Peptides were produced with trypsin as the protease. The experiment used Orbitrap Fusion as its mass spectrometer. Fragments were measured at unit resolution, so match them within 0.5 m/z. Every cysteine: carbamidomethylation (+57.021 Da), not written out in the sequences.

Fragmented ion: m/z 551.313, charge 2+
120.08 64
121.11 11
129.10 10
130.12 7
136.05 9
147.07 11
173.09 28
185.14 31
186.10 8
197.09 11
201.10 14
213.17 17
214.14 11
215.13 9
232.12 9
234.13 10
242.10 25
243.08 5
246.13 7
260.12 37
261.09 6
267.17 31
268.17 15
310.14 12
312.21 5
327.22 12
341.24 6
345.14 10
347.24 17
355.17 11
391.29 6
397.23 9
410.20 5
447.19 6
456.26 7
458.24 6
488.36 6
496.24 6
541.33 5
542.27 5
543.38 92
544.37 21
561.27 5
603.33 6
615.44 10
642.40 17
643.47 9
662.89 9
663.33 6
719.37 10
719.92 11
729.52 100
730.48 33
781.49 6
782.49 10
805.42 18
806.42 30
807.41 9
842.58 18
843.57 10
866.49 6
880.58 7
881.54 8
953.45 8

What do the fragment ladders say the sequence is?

Precursor at m/z 551.313 and 2+, hence neutral mass 1100.611 Da.

Reading the y ions from the C-terminus, with water plus a proton (19.018) as the start:
y1 147.07: +128.05 = K/Q
y2 234.13: +87.06 = S
y3 347.24: +113.11 = L/I
y5 543.38: +196.14 = a gap that could be P + V
y6 642.40: +99.02 = V
y7 729.52: +87.12 = S
y8 842.58: +113.06 = L/I
Delta mass, final y ion to intact peptide (MH+): 259.04 = a gap that could be C(+57.02) + V, or K/Q + M

b ions in order from the N-terminus, measured from a proton (1.007):
b2 173.09: +172.08 = a gap that could be A + T, or D + G
b3 260.12: +87.03 = S

These singly charged ions give only part of the sequence: [gap 172.08]SLSV[gap 196.14]LS(K/Q). L stands for leucine or isoleucine, which have the same mass.

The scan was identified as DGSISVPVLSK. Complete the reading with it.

172.08 = DG (calculated 172.048)
196.14 = PV (calculated 196.121)
Its calculated mass is 1100.608 Da, and the precursor gives 1100.611.

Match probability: 0.99
Matched peaks:
| m/z | ion |
|---|---|
| 147.07 | y1 |
| 234.13 | y2 |
| 347.24 | y3 |
| 543.38 | y5 |
| 642.40 | y6 |
| 729.52 | y7 |
| 842.58 | y8 |
| 173.09 | b2 |
| 260.12 | b3 |
| 129.10 | y1-H2O |
| 242.10 | b3-H2O |
| 355.17 | b4-H2O |
| 541.33 | b6-H2O |
| 232.12 | a3 |
| 345.14 | a4 |
| 544.37 | y5 iso1 |
| 643.47 | y6 iso1 |
| 730.48 | y7 iso1 |
| 843.57 | y8 iso1 |